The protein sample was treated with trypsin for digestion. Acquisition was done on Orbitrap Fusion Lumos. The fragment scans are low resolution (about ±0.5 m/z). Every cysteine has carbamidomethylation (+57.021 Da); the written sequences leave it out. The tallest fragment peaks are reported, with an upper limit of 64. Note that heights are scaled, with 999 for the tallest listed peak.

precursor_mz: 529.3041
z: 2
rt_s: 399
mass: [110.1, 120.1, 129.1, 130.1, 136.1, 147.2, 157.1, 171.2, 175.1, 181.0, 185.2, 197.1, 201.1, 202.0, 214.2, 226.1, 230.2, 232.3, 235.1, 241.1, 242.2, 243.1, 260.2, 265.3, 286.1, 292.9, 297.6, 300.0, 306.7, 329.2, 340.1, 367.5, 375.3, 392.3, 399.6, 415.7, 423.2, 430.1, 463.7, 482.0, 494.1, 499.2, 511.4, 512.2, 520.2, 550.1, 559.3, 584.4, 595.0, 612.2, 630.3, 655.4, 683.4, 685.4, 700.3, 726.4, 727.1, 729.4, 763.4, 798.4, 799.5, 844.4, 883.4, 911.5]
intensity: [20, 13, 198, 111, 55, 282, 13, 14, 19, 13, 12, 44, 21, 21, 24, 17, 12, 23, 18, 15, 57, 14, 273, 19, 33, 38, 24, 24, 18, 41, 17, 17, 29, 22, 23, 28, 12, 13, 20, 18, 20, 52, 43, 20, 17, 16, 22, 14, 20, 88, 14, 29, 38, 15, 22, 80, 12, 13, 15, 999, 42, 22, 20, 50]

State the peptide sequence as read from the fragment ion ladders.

The precursor at m/z 529.3041, charge 2+, has a neutral mass of 1056.594 Da.

Reading the y ions from the C-terminus, with water plus a proton (19.018) as the start:
y1 147.2: +128.2 = K/Q
y2 260.2: +113.0 = L/I
y3 375.3: +115.1 = D
y5 559.3: +184.0 = a gap that may be A + L/I, or P + S (this step gives no order)
y ion 844.4: +285.1 = a gap that may be E + R, or V + W (this step gives no order)
From the final y ion to the full peptide (MH+): 213.2 = a gap that may be G + R, or N + V (this step gives no order)

b series, read from the N-terminus, starting from a proton (1.007):
b2 214.2: +213.2 = a gap that may be G + R, or N + V (this step gives no order)
b3 329.2: +115.0 = D
b5 499.2: +170.0 = a gap that may be A + V, or G + L/I (this step gives no order)
b6 612.2: +113.0 = L/I
b7 683.4: +71.2 = A
b8 798.4: +115.0 = D
b9 911.5: +113.1 = L/I
Going from the last b ion to the whole peptide (MH+ minus water): 128.1 = K/Q

Partial sequence: [213.2]D[170.0]LADL(K/Q). I and L are not distinguished.

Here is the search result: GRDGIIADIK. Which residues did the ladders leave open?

Gap 213.2 -> GR (213.123)
Gap 170.0 -> GI (170.106)
The whole peptide comes to 1056.593 Da, against 1056.594 measured.

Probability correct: 0.99
Labelled peaks: 129.1 (y(1)-H2O), 147.2 (y(1)), 197.1 (b(2)-NH3), 214.2 (b(2)), 242.2 (y(2)-H2O), 260.2 (y(2)), 329.2 (b(3)), 375.3 (y(3)), 499.2 (b(5)), 559.3 (y(5)), 612.2 (b(6)), 683.4 (b(7)), 798.4 (b(8)), 799.5 (b(8) isotope), 844.4 (y(8)), 883.4 (a(9)), 911.5 (b(9))